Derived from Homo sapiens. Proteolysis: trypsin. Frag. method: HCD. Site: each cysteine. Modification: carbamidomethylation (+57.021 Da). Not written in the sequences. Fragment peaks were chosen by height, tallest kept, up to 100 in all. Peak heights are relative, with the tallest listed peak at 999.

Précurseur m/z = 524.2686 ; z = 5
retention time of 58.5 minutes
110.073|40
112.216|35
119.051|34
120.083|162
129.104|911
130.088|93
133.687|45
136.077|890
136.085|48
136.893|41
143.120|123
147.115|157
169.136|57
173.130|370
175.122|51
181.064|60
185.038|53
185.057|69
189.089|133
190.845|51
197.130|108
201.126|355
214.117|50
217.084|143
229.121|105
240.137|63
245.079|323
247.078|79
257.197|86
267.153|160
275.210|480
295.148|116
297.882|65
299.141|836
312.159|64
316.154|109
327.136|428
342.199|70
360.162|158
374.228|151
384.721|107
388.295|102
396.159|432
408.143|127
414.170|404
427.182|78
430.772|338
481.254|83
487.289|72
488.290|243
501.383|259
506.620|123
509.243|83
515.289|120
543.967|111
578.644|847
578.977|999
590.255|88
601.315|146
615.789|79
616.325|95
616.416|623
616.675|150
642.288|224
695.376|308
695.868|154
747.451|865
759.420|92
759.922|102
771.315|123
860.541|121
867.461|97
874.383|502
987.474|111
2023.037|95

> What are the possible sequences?
YYSLDELSEKGIEDDLMDLIKK, probability 99%

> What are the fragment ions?
- 147.115: y1
- 275.210: y2
- 388.295: y3
- 501.383: y4
- 616.416: y5
- 747.451: y6
- 374.228: y6²⁺
- 860.541: y7
- 430.772: y7²⁺
- 488.290: y8²⁺
- 695.376: y12²⁺
- 759.420: y13²⁺
- 506.620: y13³⁺
- 867.461: y15²⁺
- 578.644: y15³⁺
- 327.136: b2
- 414.170: b3
- 642.288: b5
- 129.104: y1-H2O
- 130.088: y1-NH3
- 601.315: y10-H2O²⁺
- 396.159: b3-H2O
- 509.243: b4-H2O
- 299.141: a2
- 173.130: internal SL-CO
- 189.089: internal SE-CO
- 201.126: internal SL
- 217.084: internal SE
- 229.121: internal LD
- 245.079: internal DE
- 247.078: internal MD
- 316.154: internal SLD
- 360.162: internal DLM
- 136.077: imm(Y)
- 578.977: y15³⁺ M+1
- 759.922: y13²⁺ M+1